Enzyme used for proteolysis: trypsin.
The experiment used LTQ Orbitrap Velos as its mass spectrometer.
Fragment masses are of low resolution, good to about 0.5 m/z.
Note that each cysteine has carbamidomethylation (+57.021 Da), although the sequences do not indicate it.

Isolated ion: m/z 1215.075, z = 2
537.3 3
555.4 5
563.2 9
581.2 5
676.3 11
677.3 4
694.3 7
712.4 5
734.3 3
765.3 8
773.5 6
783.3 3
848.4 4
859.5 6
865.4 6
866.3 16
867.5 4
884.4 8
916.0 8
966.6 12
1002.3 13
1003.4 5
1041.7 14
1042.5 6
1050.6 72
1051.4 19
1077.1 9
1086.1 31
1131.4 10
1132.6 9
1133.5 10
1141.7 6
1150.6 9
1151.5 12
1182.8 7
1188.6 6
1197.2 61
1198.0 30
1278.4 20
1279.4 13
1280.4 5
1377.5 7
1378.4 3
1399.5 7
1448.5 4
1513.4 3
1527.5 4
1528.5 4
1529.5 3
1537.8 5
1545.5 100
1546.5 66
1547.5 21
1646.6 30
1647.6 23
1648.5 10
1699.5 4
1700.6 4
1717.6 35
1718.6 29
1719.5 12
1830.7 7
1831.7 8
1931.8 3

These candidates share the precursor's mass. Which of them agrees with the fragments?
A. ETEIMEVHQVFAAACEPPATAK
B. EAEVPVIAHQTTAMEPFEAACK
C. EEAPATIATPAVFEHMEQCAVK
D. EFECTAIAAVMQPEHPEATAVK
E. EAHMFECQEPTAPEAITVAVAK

Select C (EEAPATIATPAVFEHMEQCAVK). Series b and y, matched ions: 3 for A, 3 for B, 25 for C, 4 for D and 3 for E.

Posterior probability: 0.99
Peak annotations:
m/z 1545.5: y13
m/z 1050.6: y19++
m/z 1546.5: y13 isotope
m/z 1717.6: y15
m/z 1086.1: y20++
m/z 1646.6: y14
m/z 1718.6: y15 isotope
m/z 1647.6: y14 isotope
m/z 1278.4: y10
m/z 866.3: b9-H2O
m/z 1002.3: y8
m/z 1279.4: y10 isotope
m/z 966.6: y17++
m/z 1151.5: b12
m/z 1131.4: y9
m/z 1133.5: b12-H2O
m/z 1150.6: y21++
m/z 1077.1: y20-H2O++
m/z 1831.7: y16 isotope
m/z 765.3: b8-H2O
m/z 916.0: y16++
m/z 884.4: b9
m/z 694.3: b7-H2O
m/z 1830.7: y16
m/z 1399.5: a14
m/z 1377.5: y11
m/z 859.5: y15++
m/z 865.4: y7
m/z 581.2: b6-H2O
m/z 712.4: b7
m/z 1003.4: y8 isotope
m/z 1448.5: y12
m/z 867.5: b9-H2O isotope
m/z 1528.5: y13-NH3
m/z 1527.5: y13-H2O
m/z 1931.8: y17
m/z 783.3: b8
m/z 1378.4: y11 isotope
m/z 1529.5: y13-NH3 isotope
m/z 734.3: y6